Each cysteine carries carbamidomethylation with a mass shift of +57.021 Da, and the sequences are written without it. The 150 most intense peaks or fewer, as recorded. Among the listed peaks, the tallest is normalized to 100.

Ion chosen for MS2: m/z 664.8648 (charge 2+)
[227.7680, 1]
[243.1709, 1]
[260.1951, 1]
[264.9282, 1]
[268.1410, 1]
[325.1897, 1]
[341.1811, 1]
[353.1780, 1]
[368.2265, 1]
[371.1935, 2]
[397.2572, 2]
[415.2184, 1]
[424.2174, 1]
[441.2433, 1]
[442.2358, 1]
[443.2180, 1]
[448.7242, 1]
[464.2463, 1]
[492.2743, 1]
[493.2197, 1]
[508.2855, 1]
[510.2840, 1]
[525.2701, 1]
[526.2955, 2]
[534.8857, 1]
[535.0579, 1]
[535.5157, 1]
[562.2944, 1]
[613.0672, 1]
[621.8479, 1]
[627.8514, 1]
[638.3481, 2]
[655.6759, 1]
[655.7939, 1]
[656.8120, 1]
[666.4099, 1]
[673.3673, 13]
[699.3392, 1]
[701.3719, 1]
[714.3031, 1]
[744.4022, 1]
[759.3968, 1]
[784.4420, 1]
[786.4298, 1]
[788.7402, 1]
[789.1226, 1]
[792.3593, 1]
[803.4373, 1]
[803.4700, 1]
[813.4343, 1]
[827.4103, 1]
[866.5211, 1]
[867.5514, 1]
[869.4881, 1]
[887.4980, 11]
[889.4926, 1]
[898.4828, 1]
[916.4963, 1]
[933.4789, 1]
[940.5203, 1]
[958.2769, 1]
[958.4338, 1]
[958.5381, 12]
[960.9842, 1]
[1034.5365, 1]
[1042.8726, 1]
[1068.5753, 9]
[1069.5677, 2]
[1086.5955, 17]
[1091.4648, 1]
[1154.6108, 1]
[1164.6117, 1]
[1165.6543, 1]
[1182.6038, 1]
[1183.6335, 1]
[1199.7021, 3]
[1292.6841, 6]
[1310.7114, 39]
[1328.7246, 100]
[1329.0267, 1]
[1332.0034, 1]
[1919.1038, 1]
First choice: ELQAK[hydroxyisobutyryl]FEHLK, probability 90%
PTMs: hydroxyisobutyrylation on K5; Elemental formula: C61H97N15O18; Monoisotopic mass: 1327.7136 Da; Cleavages seen: 7 of 9; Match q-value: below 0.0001
Matched peaks:
precursor	1328.7246
y8	1086.5955
y5	673.3673
y7	958.5381
y6	887.4980
y8-18	1068.5753
b5-18	638.3481
y4	526.2955
y3	397.2572
b3	371.1935
y7-18	940.5203
b4-18	424.2174
b4	442.2358
y4-18	508.2855
y6-18	869.4881
b6	803.4373
b9-18	1164.6117
b3-18	353.1780
y2	260.1951
y2-17	243.1709

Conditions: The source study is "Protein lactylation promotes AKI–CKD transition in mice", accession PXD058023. The material is from Mus musculus. Sample conditions: material: kidney. The digesting enzyme was trypsin. Acquisition was done on timsTOF Pro. Where isotope peaks gave a fragment's charge, it was converted to its singly charged m/z.